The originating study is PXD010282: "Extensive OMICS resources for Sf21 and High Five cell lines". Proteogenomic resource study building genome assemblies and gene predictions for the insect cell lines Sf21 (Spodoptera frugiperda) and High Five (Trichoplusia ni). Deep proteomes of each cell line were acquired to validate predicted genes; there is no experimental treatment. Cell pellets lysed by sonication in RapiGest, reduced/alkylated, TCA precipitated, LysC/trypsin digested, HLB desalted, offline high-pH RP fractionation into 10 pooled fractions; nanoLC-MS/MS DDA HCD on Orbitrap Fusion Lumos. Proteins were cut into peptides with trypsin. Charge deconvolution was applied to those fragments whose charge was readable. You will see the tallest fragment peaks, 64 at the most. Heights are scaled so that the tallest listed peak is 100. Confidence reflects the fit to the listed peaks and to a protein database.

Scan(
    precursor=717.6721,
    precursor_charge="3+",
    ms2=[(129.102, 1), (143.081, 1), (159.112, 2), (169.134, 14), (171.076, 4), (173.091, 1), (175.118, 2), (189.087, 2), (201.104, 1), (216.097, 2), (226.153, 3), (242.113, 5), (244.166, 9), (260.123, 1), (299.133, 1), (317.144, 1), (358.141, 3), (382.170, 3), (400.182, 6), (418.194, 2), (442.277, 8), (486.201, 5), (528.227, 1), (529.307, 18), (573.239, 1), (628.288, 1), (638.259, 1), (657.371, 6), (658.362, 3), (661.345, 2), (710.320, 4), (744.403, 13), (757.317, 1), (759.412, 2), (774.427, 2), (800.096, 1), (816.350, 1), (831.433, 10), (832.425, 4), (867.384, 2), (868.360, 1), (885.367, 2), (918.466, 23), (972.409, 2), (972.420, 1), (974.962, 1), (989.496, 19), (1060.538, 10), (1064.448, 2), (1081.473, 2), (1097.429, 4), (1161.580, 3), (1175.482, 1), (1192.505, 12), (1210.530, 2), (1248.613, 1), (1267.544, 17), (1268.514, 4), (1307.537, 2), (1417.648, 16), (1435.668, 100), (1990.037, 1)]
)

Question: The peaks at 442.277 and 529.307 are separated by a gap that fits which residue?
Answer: For a gap of 87.030, the match is serine (S), with residue mass 87.032.

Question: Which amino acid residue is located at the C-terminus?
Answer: That is arginine (R).

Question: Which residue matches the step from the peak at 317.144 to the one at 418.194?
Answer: It works out to 101.050, which fits threonine (T) (residue mass 101.048).

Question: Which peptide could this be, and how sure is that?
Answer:
1) TSAGTPMEQSTAASSSQSPVAR | very strong

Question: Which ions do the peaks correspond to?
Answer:
y1 175.118
y4 442.277
y5 529.307
y6 657.371
y7 744.403
y8 831.433
y9 918.466
y10 989.496
y11 1060.538
y12 1161.580
y13 1248.613
b2 189.087
b3 260.123
b4 317.144
b5 418.194
b2-H2O 171.076
b3-H2O 242.113
b4-H2O 299.133
b5-H2O 400.182
b8-H2O 757.317
b9-H2O 885.367
b10-H2O 972.409
internal SAG 216.097
internal PME 358.141
internal PMEQ 486.201

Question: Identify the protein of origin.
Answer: Ubiquitin-like protein 7 (LOC113503372, A0A7E5WJV0, Trichoplusia ni), residues 315 to 336.

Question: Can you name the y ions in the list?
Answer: y1, y4, y5, y6, y7, y8, y9, y10, y11, y12 and y13.